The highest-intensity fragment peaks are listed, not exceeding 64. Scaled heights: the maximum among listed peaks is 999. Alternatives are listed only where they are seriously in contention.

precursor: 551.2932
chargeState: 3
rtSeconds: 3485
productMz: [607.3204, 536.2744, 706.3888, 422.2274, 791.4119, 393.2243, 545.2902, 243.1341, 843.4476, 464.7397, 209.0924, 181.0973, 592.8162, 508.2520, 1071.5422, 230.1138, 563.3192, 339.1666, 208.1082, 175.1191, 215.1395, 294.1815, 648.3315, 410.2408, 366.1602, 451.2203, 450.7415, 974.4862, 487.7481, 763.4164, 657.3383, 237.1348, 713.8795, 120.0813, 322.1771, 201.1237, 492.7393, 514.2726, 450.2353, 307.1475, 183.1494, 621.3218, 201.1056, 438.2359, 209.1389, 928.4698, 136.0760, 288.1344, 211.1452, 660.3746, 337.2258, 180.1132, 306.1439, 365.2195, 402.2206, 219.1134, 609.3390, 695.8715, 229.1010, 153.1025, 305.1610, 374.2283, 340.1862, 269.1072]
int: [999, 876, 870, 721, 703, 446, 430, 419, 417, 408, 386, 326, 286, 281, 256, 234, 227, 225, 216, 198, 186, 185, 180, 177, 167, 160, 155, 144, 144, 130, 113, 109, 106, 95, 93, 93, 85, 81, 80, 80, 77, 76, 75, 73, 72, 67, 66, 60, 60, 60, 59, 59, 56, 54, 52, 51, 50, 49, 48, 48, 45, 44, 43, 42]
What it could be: {"QPIELPMHVVDAFR": "firm, 99%"}
Theoretical neutral mass: 1650.8552 Da
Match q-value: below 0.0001
Protein: Aminopeptidase N (pepN, A0A6L9JHA6)
Organism: Photorhabdus laumondii
Residues whose order the peaks leave open: Q1-P2, A12-F13
Matched peaks: 120.0813 = imm. F, 175.1191 = y1, 183.1494 = internal PI-CO, 201.1056 = internal PM-CO, 208.1082 = b2-H2O, 209.0924 = b2-NH3, 209.1389 = internal HV-CO, 211.1452 = internal PI, 215.1395 = internal IE-CO, 219.1134 = internal AF, 229.1010 = internal PM, 237.1348 = internal HV, 243.1341 = internal IE, 269.1072 = internal MH, 305.1610 = y2-NH3, 322.1771 = internal PIE-H2O, 340.1862 = internal PIE, 366.1602 = internal PMH, 393.2243 = y3, 422.2274 = y7(2+), 450.2353 = b4-H2O, 451.2203 = b4-NH3, 464.7397 = b8-H2O(2+), 487.7481 = y8(2+), 508.2520 = y4, 514.2726 = b9-H2O(2+), 536.2744 = y9(2+), 545.2902 = precursor-H2O(3+), 563.3192 = b5-H2O, 592.8162 = y10(2+), 607.3204 = y5, 621.3218 = b11-H2O(2+), 648.3315 = y11-H2O(2+), 657.3383 = y11(2+), 660.3746 = b6-H2O, 706.3888 = y6, 713.8795 = y12(2+), 791.4119 = b7-H2O, 843.4476 = y7, 928.4698 = b8-H2O, 974.4862 = y8, 1071.5422 = y9

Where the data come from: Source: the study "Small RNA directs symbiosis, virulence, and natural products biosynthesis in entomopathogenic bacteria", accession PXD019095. The specimen is from Photorhabdus laumondii. The study examines how the Hfq-dependent small RNA ArcZ controls specialized metabolite production in entomopathogenic bacteria by base-pairing with the mRNA of the repressor HexA. Label-free proteomics of bacterial cell pellets was used alongside transcriptomics to describe the regulon. The digest was prepared with trypsin. Run on Q Exactive.